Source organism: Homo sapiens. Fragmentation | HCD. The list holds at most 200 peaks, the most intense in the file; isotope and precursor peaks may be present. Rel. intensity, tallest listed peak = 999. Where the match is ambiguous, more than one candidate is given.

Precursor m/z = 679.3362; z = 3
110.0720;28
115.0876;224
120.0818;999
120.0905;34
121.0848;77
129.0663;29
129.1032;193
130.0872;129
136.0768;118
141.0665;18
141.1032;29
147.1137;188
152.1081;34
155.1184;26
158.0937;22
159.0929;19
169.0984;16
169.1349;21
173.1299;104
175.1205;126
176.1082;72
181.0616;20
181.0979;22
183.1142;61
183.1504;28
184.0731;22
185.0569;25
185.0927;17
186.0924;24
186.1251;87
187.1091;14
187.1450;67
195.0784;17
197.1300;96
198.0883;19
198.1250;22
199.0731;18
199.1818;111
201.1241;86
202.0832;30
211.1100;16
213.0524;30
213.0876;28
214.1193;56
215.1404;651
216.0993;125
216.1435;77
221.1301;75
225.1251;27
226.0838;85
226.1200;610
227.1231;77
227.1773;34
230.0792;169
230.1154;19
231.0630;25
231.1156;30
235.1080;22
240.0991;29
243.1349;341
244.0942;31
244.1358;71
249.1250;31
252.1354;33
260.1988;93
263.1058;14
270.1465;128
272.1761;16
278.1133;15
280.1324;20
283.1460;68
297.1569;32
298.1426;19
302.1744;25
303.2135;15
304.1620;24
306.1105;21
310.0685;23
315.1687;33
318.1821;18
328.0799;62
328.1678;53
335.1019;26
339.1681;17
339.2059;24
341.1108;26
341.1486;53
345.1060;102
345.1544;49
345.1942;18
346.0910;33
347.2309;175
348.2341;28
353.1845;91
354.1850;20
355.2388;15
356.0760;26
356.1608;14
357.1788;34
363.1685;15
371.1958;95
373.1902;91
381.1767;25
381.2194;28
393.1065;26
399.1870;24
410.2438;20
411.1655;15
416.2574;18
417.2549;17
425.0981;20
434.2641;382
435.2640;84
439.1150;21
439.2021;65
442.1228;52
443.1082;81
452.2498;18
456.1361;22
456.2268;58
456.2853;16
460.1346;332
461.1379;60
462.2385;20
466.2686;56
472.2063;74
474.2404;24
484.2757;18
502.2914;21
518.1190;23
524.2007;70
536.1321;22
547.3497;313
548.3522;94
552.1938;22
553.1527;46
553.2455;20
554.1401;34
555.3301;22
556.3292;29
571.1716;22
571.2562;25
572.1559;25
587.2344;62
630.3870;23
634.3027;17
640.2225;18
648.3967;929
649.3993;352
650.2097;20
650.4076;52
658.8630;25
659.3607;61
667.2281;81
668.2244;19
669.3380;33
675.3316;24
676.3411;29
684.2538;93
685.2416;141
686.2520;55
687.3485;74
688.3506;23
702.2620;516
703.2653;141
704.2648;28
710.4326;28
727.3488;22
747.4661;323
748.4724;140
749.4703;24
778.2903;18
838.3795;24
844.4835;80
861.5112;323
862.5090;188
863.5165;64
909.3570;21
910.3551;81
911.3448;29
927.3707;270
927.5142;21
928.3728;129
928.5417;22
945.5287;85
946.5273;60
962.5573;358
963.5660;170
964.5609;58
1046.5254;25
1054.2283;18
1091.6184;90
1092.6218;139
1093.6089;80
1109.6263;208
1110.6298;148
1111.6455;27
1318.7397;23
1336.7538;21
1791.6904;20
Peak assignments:
120.0818,immonium F
121.0848,immonium F iso1
129.1032,y1-H2O
130.0872,y1-NH3
147.1137,y1
173.1299,int. VT-CO
183.1142,int. VT-H2O
185.0927,int. DP-CO
186.1251,int. NV-CO
198.0883,int. TN-H2O
198.1250,int. PQ-CO
201.1241,int. VT
202.0832,int. ND-CO
213.0876,int. DP
214.1193,int. NV
215.1404,a2
216.0993,int. TN
216.1435,a2 iso1
221.1301,int. FT-CO
225.1251,b2-H2O
226.0838,int. EN-H2O
226.1200,int. PQ
227.1231,int. PQ iso1
230.0792,int. ND
231.0630,int. DD
231.1156,int. FT-H2O
243.1349,b2
244.0942,int. EN
244.1358,b2 iso1
249.1250,int. FT
260.1988,y2
297.1569,int. TNV-H2O
302.1744,int. TLS
315.1687,int. TNV
339.1681,b3-H2O
341.1486,int. DPQ
345.1060,int. NDD
346.0910,int. DDD
347.2309,y3
348.2341,y3 iso1
357.1788,b3
363.1685,int. FTN
373.1902,int. PQF
416.2574,y4-H2O
434.2641,y4
435.2640,y4 iso1
460.1346,int. NDDD
461.1379,int. NDDD iso1
462.2385,int. FTNV
472.2063,b4
474.2404,int. PQFT
547.3497,y5
548.3522,y5 iso1
587.2344,b5
630.3870,y6-H2O
648.3967,y6
649.3993,y6 iso1
650.4076,y6 iso2
658.8630,y12-H2O^2
659.3607,y12-NH3^2
684.2538,b6-H2O
685.2416,b6-NH3
687.3485,int. PQFTNV
688.3506,int. PQFTNV iso1
702.2620,b6
703.2653,b6 iso1
704.2648,b6 iso2
747.4661,y7
748.4724,y7 iso1
749.4703,y7 iso2
844.4835,y8-NH3
861.5112,y8
862.5090,y8 iso1
863.5165,y8 iso2
909.3570,b8-H2O
910.3551,b8-NH3
927.3707,b8
928.3728,b8 iso1
945.5287,y9-NH3
946.5273,y9-NH3 iso1
962.5573,y9
963.5660,y9 iso1
964.5609,y9 iso2
1091.6184,y10-H2O
1109.6263,y10
1110.6298,y10 iso1
Match: LENDDDPQFTNVTLSSIK [confident, 99%]
Mods: none | Theoretical neutral mass: 2034.9746 Da | Intensity explained: 74% | Protein match: TBC1 domain family member 14 (TBC1D14, Q9P2M4) | Location: 192-209 | Taxon: Homo sapiens